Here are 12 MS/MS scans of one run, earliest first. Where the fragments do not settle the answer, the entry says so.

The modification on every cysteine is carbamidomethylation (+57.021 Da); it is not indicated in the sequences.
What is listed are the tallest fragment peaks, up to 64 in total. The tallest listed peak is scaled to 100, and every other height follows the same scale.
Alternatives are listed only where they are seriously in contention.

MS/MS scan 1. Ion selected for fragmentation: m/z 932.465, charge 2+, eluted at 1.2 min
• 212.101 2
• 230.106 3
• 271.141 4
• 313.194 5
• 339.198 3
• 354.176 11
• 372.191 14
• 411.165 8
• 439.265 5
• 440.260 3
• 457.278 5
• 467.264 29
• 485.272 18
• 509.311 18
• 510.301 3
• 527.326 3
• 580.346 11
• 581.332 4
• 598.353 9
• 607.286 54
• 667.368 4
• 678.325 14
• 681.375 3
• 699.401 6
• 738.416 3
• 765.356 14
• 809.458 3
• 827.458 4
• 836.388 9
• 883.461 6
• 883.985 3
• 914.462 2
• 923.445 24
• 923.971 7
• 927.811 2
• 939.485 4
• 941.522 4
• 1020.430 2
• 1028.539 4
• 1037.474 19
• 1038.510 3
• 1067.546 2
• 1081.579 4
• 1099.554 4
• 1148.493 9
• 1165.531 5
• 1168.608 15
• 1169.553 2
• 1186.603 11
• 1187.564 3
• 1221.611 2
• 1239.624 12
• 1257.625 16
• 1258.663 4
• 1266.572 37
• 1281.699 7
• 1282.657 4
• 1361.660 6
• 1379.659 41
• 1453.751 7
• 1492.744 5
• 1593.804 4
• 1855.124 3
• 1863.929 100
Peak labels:
- 411.165: y3 +S(+79.97)PK
- 607.286: y5 +PV
- 678.325: y6 +A
- 765.356: y7 +S
- 836.388: y8 +A
- 1037.474: y10 +NS
- 1165.531: y11 +Q
- 1266.572: y12 +T
- 1379.659: y13 +I
- 1492.744: y14 +I
- 1593.804: y15 +T
- 271.141: b3 +AAQ
- 372.191: b4 +T
- 485.272: b5 +I
- 598.353: b6 +I
- 699.401: b7 +T
- 827.458: b8 +Q
- 941.522: b9 +N
- 1028.539: b10 +S
- 1099.554: b11 +A
- 1186.603: b12 +S
- 1257.625: b13 +A
- 1453.751: b15 +PV
- 509.311: y5-H3PO4
- 667.368: y7-H3PO4
- 738.416: y8-H3PO4
- 939.485: y10-H3PO4
- 1020.430: y10-NH3
- 1067.546: y11-H3PO4
- 1148.493: y11-NH3
- 1281.699: y13-H3PO4
- 1361.660: y13-H2O
- 354.176: b4-H2O
- 467.264: b5-H2O
- 580.346: b6-H2O
- 581.332: b6-NH3
- 809.458: b8-H2O
- 1081.579: b11-H2O
- 1168.608: b12-H2O
- 1239.624: b13-H2O
- 457.278: a5
- 883.461: precursor-H3PO4++
- 923.445: precursor-H2O++
- 1863.929: precursor
Top candidate: AAQTIITQNSASAPVS(+79.97)PK
Chance of being right: 99%
Formula: C76H131N22O30P
Residues whose order the peaks leave open: A1-Q3, P14-V15, S16-K18

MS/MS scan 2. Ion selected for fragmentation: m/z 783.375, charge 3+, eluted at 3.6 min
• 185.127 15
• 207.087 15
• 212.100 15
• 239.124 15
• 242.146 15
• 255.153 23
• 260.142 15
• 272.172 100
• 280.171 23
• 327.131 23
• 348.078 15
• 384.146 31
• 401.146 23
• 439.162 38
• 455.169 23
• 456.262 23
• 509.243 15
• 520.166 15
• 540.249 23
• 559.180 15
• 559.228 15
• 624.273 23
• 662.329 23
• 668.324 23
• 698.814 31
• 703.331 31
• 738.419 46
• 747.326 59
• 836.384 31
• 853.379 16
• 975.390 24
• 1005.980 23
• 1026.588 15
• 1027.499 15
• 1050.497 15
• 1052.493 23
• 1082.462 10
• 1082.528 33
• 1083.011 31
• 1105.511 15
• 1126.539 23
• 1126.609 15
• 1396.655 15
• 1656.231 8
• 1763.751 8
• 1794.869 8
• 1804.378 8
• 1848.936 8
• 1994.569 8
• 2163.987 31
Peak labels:
- 272.172: y2 +PR
- 439.162: y3 +S(+79.97)
- 668.324: y5 +KT
- 1052.493: y9
- 1396.655: y13
- 698.814: y13++
- 2163.987: y21
- 185.127: b2 +LA
- 242.146: b3 +G
- 738.419: y7-H3PO4
- 1105.511: y10-H2O
- 836.384: b9-NH3
- 327.131: internal PND
Top candidate: LAGPNDGVEVATTASEPAKTS(+79.97)PR
Chance of being right: 85%
Could also be: other (confidence 15%)
Formula: C95H159N28O39P
Residues whose order the peaks leave open: L1-A2, P4-V10, A11-A14, S15-A18, K19-T20, P22-R23

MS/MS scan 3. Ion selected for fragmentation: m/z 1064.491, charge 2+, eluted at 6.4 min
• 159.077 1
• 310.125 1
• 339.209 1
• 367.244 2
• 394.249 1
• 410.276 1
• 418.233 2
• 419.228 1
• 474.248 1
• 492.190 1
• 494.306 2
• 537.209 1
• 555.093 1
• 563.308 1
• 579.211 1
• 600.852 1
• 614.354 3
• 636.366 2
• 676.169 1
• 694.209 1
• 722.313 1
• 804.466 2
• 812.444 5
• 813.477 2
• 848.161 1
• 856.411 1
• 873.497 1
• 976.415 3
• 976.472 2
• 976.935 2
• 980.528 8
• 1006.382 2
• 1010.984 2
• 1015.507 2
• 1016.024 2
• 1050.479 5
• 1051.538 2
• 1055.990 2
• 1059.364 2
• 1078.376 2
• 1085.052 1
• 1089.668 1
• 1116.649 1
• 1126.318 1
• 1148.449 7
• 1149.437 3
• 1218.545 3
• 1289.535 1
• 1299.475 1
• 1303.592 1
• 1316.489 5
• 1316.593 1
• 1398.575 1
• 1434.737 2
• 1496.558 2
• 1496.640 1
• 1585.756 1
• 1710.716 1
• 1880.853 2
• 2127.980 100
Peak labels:
- 418.233: y5
- 614.354: y7 +PV
- 812.444: y9 +PT
- 980.528: y11 +PA
- 1434.737: y16
- 694.209: b6
- 1006.382: b9 +PQS
- 1148.449: b11 +AA
- 1710.716: b17
- 1880.853: b19 +VA
- 159.077: y2-H2O
- 1050.479: b11-H3PO4
- 1218.545: b13-H3PO4
- 1299.475: b13-NH3
- 1496.640: b15-H2O
- 856.411: b18-H3PO4++
- 1015.507: precursor-H3PO4++
- 1055.990: precursor-NH3++
Top candidate: NSSHST(+79.97)PQSAAPAPTPVVAASA
Chance of being right: 30%
Could also be: NSSHS(+79.97)TPQSAAPAPTPVVAASA (confidence 20%); NSS(+79.97)HSTPQSAAPAPTPVVAASA (confidence 20%); NS(+79.97)SHSTPQSAAPAPTPVVAASA (confidence 15%); other (confidence 15%)
Same sequence; the site is what is uncertain.

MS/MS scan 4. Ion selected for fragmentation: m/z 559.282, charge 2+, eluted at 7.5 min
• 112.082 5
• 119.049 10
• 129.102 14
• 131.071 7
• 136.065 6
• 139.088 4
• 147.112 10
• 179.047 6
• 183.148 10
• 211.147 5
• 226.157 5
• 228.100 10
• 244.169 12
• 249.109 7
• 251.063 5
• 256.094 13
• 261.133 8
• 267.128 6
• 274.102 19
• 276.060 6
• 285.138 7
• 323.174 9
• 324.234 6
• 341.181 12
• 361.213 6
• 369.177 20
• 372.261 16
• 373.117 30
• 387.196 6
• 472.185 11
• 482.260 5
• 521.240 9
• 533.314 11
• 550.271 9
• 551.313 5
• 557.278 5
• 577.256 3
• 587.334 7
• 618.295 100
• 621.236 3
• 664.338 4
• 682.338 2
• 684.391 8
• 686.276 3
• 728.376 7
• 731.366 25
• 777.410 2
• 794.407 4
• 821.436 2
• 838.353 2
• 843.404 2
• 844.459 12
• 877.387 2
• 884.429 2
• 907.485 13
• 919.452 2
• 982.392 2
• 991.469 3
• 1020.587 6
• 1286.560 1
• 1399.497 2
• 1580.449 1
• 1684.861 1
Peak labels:
- 147.112: y1 +K
- 361.213: y3 +DV
- 521.240: y4 +C
- 618.295: y5 +P
- 731.366: y6 +I
- 844.459: y7 +L
- 274.102: b3 +DGT
- 129.102: y1-H2O
- 256.094: b3-H2O
- 369.177: b4-H2O
- 482.260: b5-H2O
- 550.271: precursor-H2O++
- 373.117: internal PCD
- 472.185: internal PCDV
Top candidate: DGTLIPCDVK
Chance of being right: 99%
Formula: C47H80N12O17S
Residues whose order the peaks leave open: D1-T3, D8-V9

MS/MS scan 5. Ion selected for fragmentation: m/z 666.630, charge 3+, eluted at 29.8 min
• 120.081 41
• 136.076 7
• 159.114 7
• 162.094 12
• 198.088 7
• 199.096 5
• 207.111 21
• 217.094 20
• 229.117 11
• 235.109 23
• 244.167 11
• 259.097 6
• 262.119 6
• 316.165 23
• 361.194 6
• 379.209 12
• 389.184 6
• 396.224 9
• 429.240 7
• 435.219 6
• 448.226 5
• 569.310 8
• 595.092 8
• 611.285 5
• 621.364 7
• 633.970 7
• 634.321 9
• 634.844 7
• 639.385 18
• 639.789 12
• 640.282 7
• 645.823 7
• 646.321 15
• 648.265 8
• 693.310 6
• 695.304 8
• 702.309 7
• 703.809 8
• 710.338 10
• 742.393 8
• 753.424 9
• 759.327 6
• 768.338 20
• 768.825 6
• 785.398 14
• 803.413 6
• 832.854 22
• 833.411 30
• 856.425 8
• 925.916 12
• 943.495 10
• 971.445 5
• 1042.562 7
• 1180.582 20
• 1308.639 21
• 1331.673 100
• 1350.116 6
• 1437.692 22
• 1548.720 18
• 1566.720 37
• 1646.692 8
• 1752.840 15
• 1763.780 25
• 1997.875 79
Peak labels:
- 379.209: y3 +FGR
- 702.309: y5 +RS(+79.97)
- 971.445: y8 +APT
- 611.285: y10++ +SY
- 639.789: y11++ +G
- 703.809: y12++ +Q
- 768.338: y13++ +E
- 832.854: y14++ +E
- 1763.780: y15 +V
- 925.916: y16++ +S
- 235.109: b2 +FS
- 448.226: y4-H3PO4
- 1180.582: y11-H3PO4
- 1308.639: y12-H3PO4
- 695.304: y12-NH3++
- 1437.692: y13-H3PO4
- 1566.720: y14-H3PO4
- 1646.692: y14-H2O
- 833.411: y15-H3PO4++
- 1752.840: y16-H3PO4
- 217.094: b2-H2O
- 316.165: b3-H2O
- 759.327: b7-H2O
- 207.111: a2
- 633.970: precursor-H3PO4+++
- 1997.875: precursor
- 229.117: internal VE
- 120.081: immonium F
- 136.076: immonium Y
Top candidate: FSVEEQGSYAPTRS(+79.97)FGR
Chance of being right: 60%
Could also be: FSVEEQGS(+79.97)YAPTRSFGR (confidence 20%); FSVEEQGSYAPT(+79.97)RSFGR (confidence 5%); FSVEEQGSY(+79.97)APTRSFGR (confidence 5%)
Same sequence; the site is what is uncertain.

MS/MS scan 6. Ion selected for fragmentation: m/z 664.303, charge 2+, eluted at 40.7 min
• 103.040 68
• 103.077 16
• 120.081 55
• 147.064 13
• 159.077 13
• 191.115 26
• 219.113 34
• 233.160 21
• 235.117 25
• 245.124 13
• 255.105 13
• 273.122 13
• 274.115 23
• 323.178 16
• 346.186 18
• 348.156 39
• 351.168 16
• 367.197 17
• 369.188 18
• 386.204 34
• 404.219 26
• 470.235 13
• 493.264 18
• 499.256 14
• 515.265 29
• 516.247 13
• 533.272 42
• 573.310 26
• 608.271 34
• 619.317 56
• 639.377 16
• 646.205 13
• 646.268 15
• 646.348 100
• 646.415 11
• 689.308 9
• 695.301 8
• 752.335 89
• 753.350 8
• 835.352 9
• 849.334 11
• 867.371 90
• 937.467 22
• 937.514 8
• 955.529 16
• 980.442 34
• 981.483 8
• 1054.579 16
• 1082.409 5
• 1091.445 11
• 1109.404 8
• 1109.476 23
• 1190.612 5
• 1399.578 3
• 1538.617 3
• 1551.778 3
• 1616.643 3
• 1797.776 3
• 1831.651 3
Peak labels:
- 346.186: y3 +NGR
- 608.271: y5 +DF
- 695.301: y6 +S
- 752.335: y7 +G
- 867.371: y8 +D
- 980.442: y9 +L
- 1109.476: y10 +E
- 219.113: b2 +AF
- 348.156: b3 +E
- 835.352: b8
- 849.334: y8-H2O
- 191.115: a2
- 120.081: immonium F
Top candidate: AFELDGSDFNGR
Chance of being right: 99%
Formula: C57H82N16O21
Residues whose order the peaks leave open: A1-F2, N10-R12

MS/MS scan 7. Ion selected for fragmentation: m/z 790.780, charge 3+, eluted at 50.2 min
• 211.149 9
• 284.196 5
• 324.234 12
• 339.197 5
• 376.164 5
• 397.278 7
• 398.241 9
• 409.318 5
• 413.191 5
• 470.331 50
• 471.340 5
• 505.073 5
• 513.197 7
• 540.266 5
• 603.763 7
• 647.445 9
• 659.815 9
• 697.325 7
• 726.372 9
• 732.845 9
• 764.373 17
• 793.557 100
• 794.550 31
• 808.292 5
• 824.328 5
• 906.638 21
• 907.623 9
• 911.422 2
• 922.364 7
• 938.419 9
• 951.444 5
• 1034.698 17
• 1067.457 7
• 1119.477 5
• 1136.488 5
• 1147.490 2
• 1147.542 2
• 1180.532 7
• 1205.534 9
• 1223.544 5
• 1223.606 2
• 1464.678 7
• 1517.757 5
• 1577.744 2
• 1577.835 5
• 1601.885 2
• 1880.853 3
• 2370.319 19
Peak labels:
- 1464.678: y16
- 732.845: y16++
- 1577.744: y17 +L
- 397.278: b4
- 793.557: b8
- 906.638: b9 +L
- 2370.319: precursor
- 284.196: internal AVL
Top candidate: VLLAAVLLLSAAALAPAAAAADAS(+79.97)R
Chance of being right: 40%
Could also be: other (confidence 60%)

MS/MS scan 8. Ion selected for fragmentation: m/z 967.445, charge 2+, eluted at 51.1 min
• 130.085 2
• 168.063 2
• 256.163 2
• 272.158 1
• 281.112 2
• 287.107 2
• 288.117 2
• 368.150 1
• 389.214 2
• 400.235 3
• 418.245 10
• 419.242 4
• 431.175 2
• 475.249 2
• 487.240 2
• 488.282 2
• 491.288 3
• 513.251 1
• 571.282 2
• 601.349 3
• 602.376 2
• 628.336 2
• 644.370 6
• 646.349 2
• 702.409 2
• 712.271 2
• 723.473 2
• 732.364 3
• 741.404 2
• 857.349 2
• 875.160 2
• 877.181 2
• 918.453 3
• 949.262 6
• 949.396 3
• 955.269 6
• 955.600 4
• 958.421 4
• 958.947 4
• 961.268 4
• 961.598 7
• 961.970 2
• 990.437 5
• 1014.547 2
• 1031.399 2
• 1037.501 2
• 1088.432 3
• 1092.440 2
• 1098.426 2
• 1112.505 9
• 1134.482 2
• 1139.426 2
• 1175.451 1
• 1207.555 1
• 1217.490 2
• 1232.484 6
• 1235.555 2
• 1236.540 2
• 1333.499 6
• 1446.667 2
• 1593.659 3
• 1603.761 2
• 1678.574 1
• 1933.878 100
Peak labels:
- 491.288: y5
- 1031.399: y11
- 1088.432: y12 +G
- 1175.451: y13 +S
- 1232.484: y14 +G
- 1333.499: y15 +T
- 1593.659: y17 +FI
- 488.282: b4
- 702.409: b6 +IT
- 130.085: y1-NH3
- 732.364: y8-H3PO4
- 990.437: y12-H3PO4
- 1134.482: y14-H3PO4
- 1235.555: y15-H3PO4
- 918.453: precursor-H3PO4++
- 958.421: precursor-H2O++
- 958.947: precursor-NH3++
- 1933.878: precursor
Top candidate: VLQFITGSGGGSS(+79.97)GDSGISK
Chance of being right: 35%
Could also be: VLQFITGSGGGS(+79.97)SGDSGISK (confidence 35%); VLQFITGSGGGSSGDSGIS(+79.97)K (confidence 10%); VLQFITGSGGGSSGDS(+79.97)GISK (confidence 10%)
Same sequence; the site is what is uncertain.

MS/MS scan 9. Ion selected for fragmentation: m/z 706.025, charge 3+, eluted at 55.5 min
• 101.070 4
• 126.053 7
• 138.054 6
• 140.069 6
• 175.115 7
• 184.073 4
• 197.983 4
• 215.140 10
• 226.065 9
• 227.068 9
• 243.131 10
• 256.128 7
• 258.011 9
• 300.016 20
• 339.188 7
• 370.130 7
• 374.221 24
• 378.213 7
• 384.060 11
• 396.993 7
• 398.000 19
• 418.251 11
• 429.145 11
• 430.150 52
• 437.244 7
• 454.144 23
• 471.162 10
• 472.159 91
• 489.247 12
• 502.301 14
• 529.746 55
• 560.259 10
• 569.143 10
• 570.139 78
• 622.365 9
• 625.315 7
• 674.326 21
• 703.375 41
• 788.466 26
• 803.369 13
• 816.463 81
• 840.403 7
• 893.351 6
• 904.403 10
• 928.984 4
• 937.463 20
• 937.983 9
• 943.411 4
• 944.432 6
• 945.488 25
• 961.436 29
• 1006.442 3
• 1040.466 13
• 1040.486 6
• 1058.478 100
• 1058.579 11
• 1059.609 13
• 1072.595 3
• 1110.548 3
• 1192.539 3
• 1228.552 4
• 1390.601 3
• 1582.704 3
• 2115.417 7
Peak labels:
- 374.221: y3 +QAR
- 489.247: y4 +D
- 674.326: y6 +NA
- 803.369: y7 +E
- 904.403: y8 +T
- 961.436: y9 +G
- 1058.478: y10 +P
- 529.746: y10++
- 937.463: y19++
- 625.315: y19+++
- 243.131: b2 +LE
- 437.244: b4 +PP
- 945.488: b10
- 1058.579: b11 +L
- 943.411: y9-H2O
- 1040.466: y10-H2O
- 215.140: a2
- 256.128: internal PGT
- 502.301: internal PPPPL
- 101.070: immonium Q
Top candidate: LEPPPPLSGGLPGTENADQAR
Chance of being right: 99%
Formula: C91H146N26O32
Residues whose order the peaks leave open: L1-E2, P5-G10, N16-A17, Q19-R21

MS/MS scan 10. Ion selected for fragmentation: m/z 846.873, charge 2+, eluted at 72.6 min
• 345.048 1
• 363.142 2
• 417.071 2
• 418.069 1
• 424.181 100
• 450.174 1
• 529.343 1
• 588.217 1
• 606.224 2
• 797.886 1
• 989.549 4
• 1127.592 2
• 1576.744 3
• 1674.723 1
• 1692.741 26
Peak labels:
- 529.343: y4
- 989.549: y8
- 363.142: b3 +(-17.03)-QNH
- 450.174: b4 +S
- 606.224: b6-H3PO4
- 797.886: precursor-H3PO4++
- 1692.741: precursor
Top candidate: (-17.03)-QNHSSS(+79.97)PSFEQLIR
Chance of being right: 65%
Could also be: (-17.03)-QNHSS(+79.97)SPSFEQLIR (confidence 20%)
Same sequence; the site is what is uncertain.

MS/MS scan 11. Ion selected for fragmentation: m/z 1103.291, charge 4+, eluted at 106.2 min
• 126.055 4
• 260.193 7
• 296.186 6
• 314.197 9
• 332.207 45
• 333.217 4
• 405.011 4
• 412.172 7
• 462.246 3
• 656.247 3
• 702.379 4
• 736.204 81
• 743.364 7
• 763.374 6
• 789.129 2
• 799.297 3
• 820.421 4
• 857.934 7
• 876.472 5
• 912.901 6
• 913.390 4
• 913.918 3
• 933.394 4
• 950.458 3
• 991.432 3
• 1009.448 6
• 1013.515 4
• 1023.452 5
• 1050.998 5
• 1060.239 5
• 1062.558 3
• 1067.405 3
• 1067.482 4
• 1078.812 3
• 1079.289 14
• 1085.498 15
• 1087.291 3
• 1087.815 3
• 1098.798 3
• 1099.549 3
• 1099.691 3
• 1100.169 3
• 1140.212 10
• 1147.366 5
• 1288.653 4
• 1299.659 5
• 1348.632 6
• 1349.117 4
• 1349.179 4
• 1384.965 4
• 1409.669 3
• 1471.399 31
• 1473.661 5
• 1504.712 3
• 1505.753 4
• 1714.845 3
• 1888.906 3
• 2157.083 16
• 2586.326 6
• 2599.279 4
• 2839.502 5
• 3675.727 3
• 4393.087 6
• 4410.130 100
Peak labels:
- 260.193: y2 +LK
- 462.246: y4 +SD
- 763.374: y7 +ATE
- 876.472: y8 +L
- 1013.515: y9 +H
- 1288.653: y11 +FQ
- 1504.712: y13 +SE
- 1714.845: y15 +PI
- 857.934: y15++
- 702.379: y19+++
- 2586.326: y24
- 2839.502: y26 +PR
- 912.901: b16++
- 1348.632: b25++
- 1473.661: b14-H3PO4
- 1299.659: b25-H3PO4++
- 1078.812: precursor-H3PO4++++
- 1098.798: precursor-H2O++++
Top candidate: NASTGETM(+15.99)ETPLRS(+79.97)PRPVPSTPPPVPISEFQHLATESDLK
Chance of being right: 40%
Could also be: NASTGETM(+15.99)ET(+79.97)PLRSPRPVPSTPPPVPISEFQHLATESDLK (confidence 25%); NAS(+79.97)TGETM(+15.99)ETPLRSPRPVPSTPPPVPISEFQHLATESDLK (confidence 10%); NAST(+79.97)GETM(+15.99)ETPLRSPRPVPSTPPPVPISEFQHLATESDLK (confidence 5%); other (confidence 20%)
Same sequence; the site is what is uncertain.

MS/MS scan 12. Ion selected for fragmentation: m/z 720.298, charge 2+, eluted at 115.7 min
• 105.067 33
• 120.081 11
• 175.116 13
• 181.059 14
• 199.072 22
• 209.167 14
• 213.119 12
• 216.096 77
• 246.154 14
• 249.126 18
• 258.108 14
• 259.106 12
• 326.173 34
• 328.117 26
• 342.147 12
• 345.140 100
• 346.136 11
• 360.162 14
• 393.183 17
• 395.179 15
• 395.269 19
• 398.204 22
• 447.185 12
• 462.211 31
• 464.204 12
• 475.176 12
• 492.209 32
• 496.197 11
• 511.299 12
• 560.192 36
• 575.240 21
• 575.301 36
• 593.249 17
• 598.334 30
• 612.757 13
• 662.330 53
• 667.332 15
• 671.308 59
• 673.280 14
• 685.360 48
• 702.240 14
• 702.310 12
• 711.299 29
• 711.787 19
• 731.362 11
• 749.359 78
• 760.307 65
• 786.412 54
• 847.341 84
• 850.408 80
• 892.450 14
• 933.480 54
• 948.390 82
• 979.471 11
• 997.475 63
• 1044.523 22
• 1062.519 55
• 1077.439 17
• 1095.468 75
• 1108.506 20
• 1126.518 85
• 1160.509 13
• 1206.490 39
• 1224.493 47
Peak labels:
- 175.116: y1 +R
- 246.154: y2 +A
- 560.192: y4 +S(+79.97)M(+15.99)
- 673.280: y5 +I
- 760.307: y6 +S
- 847.341: y7 +S
- 948.390: y8 +T
- 1095.468: y9 +F
- 1224.493: y10 +E
- 612.757: y10++
- 216.096: b2 +SQ
- 345.140: b3 +E
- 492.209: b4 +F
- 593.249: b5 +T
- 462.211: y4-H3PO4
- 575.301: y5-H3PO4
- 662.330: y6-H3PO4
- 749.359: y7-H3PO4
- 850.408: y8-H3PO4
- 997.475: y9-H3PO4
- 1077.439: y9-H2O
- 1126.518: y10-H3PO4
- 1206.490: y10-H2O
- 199.072: b2-NH3
- 328.117: b3-NH3
- 475.176: b4-NH3
- 575.240: b5-H2O
- 671.308: precursor-H3PO4++
- 711.299: precursor-H2O++
- 711.787: precursor-NH3++
- 258.108: internal QE
- 120.081: immonium F
Top candidate: SQEFTSSIS(+79.97)M(+15.99)AR
Chance of being right: 99%
Formula: C55H91N16O25PS
Residues whose order the peaks leave open: S1-Q2, S9-M10

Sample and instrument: Phosphopeptide analysis by LC-MS/MS on a TripleTOF 5600; identification with Mascot and label-free quantification with Skyline. Proteolysis: trypsin. Note that the instrument was TripleTOF 5600.